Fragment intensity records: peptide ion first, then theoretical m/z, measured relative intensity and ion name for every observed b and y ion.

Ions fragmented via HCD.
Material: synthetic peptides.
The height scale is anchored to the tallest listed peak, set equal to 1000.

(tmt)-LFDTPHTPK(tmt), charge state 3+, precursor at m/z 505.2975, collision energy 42
(237.1679 70) y2²⁺ | (343.2543 210) b1 | (376.2757 440) y1 | (470.7581 30) b6²⁺ | (473.3285 1000) y2
(490.3227 160) b2 | (521.2820 20) b7²⁺ | (574.3762 140) y3 | (605.3496 920) b3 | (706.3973 650) b4
(711.4351 20) y4 | (803.4501 20) b5

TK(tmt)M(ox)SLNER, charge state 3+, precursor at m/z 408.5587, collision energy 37
(175.1190 610) y1 | (266.1479 30) y4²⁺ | (303.6778 40) b3²⁺ | (304.1616 130) y2 | (418.2045 630) y3
(459.3128 1000) b2 | (531.2885 430) y4 | (618.3206 560) y5 | (765.3560 40) y6

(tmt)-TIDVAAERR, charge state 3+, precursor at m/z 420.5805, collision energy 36
(166.1137 290) y2²⁺ | (175.1190 480) y1 | (230.6350 10) y3²⁺ | (266.1535 40) y4²⁺ | (301.6721 100) y5²⁺
(331.2179 250) b1 | (351.2063 700) y6²⁺ | (408.7198 20) y7²⁺ | (444.3019 200) b2 | (460.2627 20) y3
(465.2607 30) y8²⁺ | (531.2997 90) y4 | (543.3113 80) b8²⁺ | (559.3289 1000) b3 | (602.3369 80) y5
(658.3973 150) b4 | (701.4053 20) y6 | (729.4344 50) b5 | (929.5141 30) y8

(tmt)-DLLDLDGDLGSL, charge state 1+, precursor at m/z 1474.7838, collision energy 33
(345.1971 340) b1 | (458.2812 310) b2 | (571.3653 290) b3 | (686.3922 1000) b4 | (799.4763 210) b5
(914.5032 680) b6 | (971.5247 80) b7 | (1086.5516 630) b8 | (1199.6357 140) b9 | (1256.6571 120) b10
(1343.6892 70) b11

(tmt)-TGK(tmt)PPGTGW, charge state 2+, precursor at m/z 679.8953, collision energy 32
(205.0972 20) y1 | (262.1186 20) y2 | (331.2179 90) b1 | (388.2393 30) b2 | (421.7787 50) b4²⁺
(498.8158 160) b6²⁺ | (517.2405 90) y5 | (549.3396 260) b7²⁺ | (577.8503 210) b8²⁺ | (614.2933 1000) y6
(745.4973 420) b3 | (842.5500 10) b4 | (971.5512 40) y7 | (996.6243 10) b6 | (1028.5726 140) y8

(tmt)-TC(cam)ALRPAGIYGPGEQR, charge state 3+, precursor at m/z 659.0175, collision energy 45
(175.1190 1000) y1 | (245.1244 40) y4²⁺ | (293.6508 30) y5²⁺ | (303.1775 430) y2 | (331.2179 160) b1
(416.2390 60) b5²⁺ | (489.2416 70) y4 | (491.2485 360) b2 | (528.7947 100) b8²⁺ | (562.2856 450) b3
(585.3367 120) b9²⁺ | (586.2944 140) y5 | (643.3158 240) y6 | (675.3697 220) b4 | (695.3792 150) b11²⁺
(772.4163 50) b13²⁺ | (806.3792 190) y7 | (822.9174 60) y15²⁺ | (919.4632 60) y8 | (976.4847 150) y9
(1047.5217 120) y10 | (1144.5746 400) y11

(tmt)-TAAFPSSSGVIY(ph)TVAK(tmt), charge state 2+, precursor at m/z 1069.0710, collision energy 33
(331.2179 180) b1 | (376.2757 440) y1 | (402.2550 280) b2 | (447.3128 310) y2 | (473.2921 730) b3
(546.3813 100) y3 | (620.3605 1000) b4 | (647.4290 130) y4 | (717.4133 20) b5 | (759.3943 60) y12²⁺
(804.4453 60) b6 | (832.9285 40) y13²⁺ | (890.4586 130) y5 | (891.4774 80) b7 | (978.5094 50) b8
(1003.5427 110) y6 | (1035.5309 50) b9 | (1102.6111 30) y7 | (1134.5992 110) b10 | (1159.6326 70) y8
(1246.6646 50) y9 | (1247.6833 70) b11 | (1333.6967 50) y10 | (1490.7130 20) b12 | (1517.7814 300) y12
(1591.7606 20) b13 | (1664.8499 40) y13 | (1690.8291 20) b14 | (1735.8870 20) y14 | (1761.8662 30) b15
(1806.9241 10) y15

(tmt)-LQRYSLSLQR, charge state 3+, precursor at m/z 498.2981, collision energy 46
(175.1190 1000) y1 | (303.1775 80) y2 | (314.2106 70) b3²⁺ | (343.2543 550) b1 | (395.7423 20) b4²⁺
(416.2616 80) y3 | (439.2583 140) b5²⁺ | (471.3128 670) b2 | (495.8003 60) b6²⁺ | (503.2936 270) y4
(539.3163 110) b7²⁺ | (616.3777 140) y5 | (627.4139 20) b3 | (703.4097 240) y6 | (866.4730 130) y7
(877.5093 50) b5 | (1077.6254 30) b7

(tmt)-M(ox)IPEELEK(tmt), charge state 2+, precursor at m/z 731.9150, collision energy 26
(376.2757 200) y1 | (377.2056 270) b1 | (487.2738 40) y6²⁺ | (490.2897 440) b2 | (505.3183 70) y2
(543.8159 30) y7²⁺ | (618.4024 130) y3 | (716.3850 40) b4 | (747.4450 70) y4 | (845.4276 60) b5
(876.4876 20) y5 | (958.5117 30) b6 | (973.5403 1000) y6 | (1086.6244 190) y7 | (1087.5543 100) b7

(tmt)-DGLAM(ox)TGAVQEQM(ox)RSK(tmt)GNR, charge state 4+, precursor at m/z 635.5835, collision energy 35
(175.1190 170) y1 | (316.1963 30) y6³⁺ | (345.1971 120) b1 | (346.1833 20) y3 | (352.2242 30) y4²⁺
(402.2186 140) b2 | (407.8943 80) y8³⁺ | (473.7908 30) y6²⁺ | (493.5947 40) y10³⁺ | (515.3027 520) b3
(526.6175 60) y11³⁺ | (550.2965 30) y12³⁺ | (569.3037 210) y13³⁺ | (586.3398 1000) b4 | (602.9863 110) y14³⁺
(611.3378 90) y8²⁺ | (651.9980 20) y15³⁺ | (675.8591 50) y9²⁺ | (732.3789 60) y18³⁺ | (733.3752 90) b5
(739.8884 140) y10²⁺ | (789.0717 40) b18³⁺ | (789.4226 120) y11²⁺ | (824.9412 70) y12²⁺ | (853.4519 150) y13²⁺
(891.4443 40) b7 | (903.9757 100) y14²⁺ | (962.4814 50) b8

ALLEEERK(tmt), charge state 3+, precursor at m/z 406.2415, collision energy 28
(185.1284 70) b2 | (266.6920 40) y2²⁺ | (331.2133 110) y3²⁺ | (376.2757 70) y1 | (395.7346 90) y4²⁺
(460.2560 260) y5²⁺ | (516.7980 1000) y6²⁺ | (573.3400 120) y7²⁺

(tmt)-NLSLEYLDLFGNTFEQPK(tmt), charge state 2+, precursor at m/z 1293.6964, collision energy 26
(344.2131 70) b1 | (376.2757 60) y1 | (457.2972 130) b2 | (473.3285 1000) y2 | (544.3292 100) b3
(601.3871 230) y3 | (657.4133 150) b4 | (730.4297 80) y4 | (786.4559 290) b5 | (877.4981 70) y5
(949.5192 210) b6 | (978.5458 80) y6 | (1062.6033 180) b7 | (1092.5887 70) y7 | (1149.6101 270) y8
(1177.6302 350) b8 | (1290.7142 150) b9 | (1296.6786 150) y9 | (1409.7626 170) y10 | (1437.7827 170) b10
(1524.7896 70) y11 | (1800.9370 30) y13

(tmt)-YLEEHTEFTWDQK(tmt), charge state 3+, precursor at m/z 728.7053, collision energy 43
(376.2757 340) y1 | (393.2336 300) b1 | (451.2345 440) b5²⁺ | (501.7583 240) b6²⁺ | (504.3343 550) y2
(506.3176 260) b2 | (566.2796 100) b7²⁺ | (619.3613 300) y3 | (635.3602 650) b3 | (764.4028 1000) b4
(805.4406 160) y4 | (901.4617 80) b5 | (906.4882 100) y5 | (1053.5566 40) y6 | (1182.5992 10) y7
(1283.6470 10) y8

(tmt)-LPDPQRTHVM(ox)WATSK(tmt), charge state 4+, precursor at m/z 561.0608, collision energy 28
(282.6814 43) y3²⁺ | (343.2543 65) b1 | (376.2757 261) y1 | (392.2225 22) b8³⁺ | (411.2396 22) y5²⁺
(425.2453 43) b9³⁺ | (463.3078 283) y2 | (468.7769 43) b6²⁺ | (474.2571 348) b10³⁺ | (484.7573 43) y6²⁺
(536.2836 261) b11³⁺ | (555.3340 1000) b3 | (559.9626 283) b12³⁺ | (562.9698 870) y12³⁺ | (564.3555 783) y3
(587.8301 196) b8²⁺ | (593.6451 43) b13³⁺ | (635.3926 152) y4 | (637.3644 130) b9²⁺ | (710.8821 196) b10²⁺
(803.9217 22) b11²⁺ | (821.4719 87) y5 | (839.4402 43) b12²⁺